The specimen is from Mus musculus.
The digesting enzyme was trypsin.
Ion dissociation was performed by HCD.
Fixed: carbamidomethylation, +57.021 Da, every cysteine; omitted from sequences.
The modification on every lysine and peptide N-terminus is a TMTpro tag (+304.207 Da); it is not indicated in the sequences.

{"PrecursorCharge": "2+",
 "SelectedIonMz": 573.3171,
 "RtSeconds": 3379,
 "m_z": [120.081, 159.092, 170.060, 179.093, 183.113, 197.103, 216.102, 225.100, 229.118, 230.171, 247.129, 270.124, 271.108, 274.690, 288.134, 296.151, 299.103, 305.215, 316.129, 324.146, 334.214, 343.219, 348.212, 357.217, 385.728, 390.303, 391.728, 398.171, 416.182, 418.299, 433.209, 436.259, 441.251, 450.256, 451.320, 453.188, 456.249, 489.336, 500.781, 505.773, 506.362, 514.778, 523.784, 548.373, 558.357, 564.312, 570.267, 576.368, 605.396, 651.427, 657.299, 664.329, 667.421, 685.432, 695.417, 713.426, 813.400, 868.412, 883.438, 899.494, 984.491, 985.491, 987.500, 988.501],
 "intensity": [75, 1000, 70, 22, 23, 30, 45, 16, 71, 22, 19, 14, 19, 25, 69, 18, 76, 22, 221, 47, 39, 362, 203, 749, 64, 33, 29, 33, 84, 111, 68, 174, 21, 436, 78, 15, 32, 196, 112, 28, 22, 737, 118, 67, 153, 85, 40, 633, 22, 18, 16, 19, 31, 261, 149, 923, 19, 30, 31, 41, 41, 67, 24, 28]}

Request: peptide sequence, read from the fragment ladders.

The precursor at m/z 573.3171, charge 2+, has a neutral mass of 1144.620 Da.

With water plus a proton (19.018) as the starting point, the y ladder from the C-terminus reads:
y2 247.129: +228.111 = maybe D + L/I, or E + V, or M + P; order not shown
y3 433.209: +186.080 = W
y4 570.267: +137.058 = H
y5 657.299: +87.032 = S
Step from the last y ion to MH+: 488.33 = maybe A + L/I, after taking off the terminal +304.21; order not shown

We read the b series from the N-terminus, starting from a proton (1.007):
b1 418.299: +417.292 = L/I with the terminal +304.21
b2 489.336: +71.037 = A
b3 576.368: +87.032 = S
b4 713.426: +137.058 = H
Delta mass, final b ion to full peptide (MH+ minus water): 414.19 = an open gap

These singly charged ions give only part of the sequence: LASHW(228.111 Da). L stands for leucine or isoleucine, which have the same mass.

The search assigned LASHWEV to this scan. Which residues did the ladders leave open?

- EV: calculated 228.111, observed 228.111
The peptide's calculated mass is 1144.620 Da.

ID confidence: confident, 99%
Ion assignments: {"159.092": "immonium W", "197.103": "internal SH-CO", "225.100": "internal SH", "229.118": "y2-H2O", "247.129": "y2", "288.134": "internal WE-CO", "296.151": "internal HW-CO", "305.215": "tag ion", "316.129": "internal WE", "324.146": "internal HW", "348.212": "b4-H2O^2", "357.217": "b4^2", "390.303": "a1", "418.299": "b1", "433.209": "y3", "441.251": "b5-H2O^2", "450.256": "b5^2", "453.188": "internal HWE", "489.336": "b2", "505.773": "b6-H2O^2", "514.778": "b6^2", "548.373": "a3", "558.357": "b3-H2O", "564.312": "precursor-H2O^2", "570.267": "y4", "576.368": "b3", "657.299": "y5", "685.432": "a4", "695.417": "b4-H2O", "713.426": "b4"}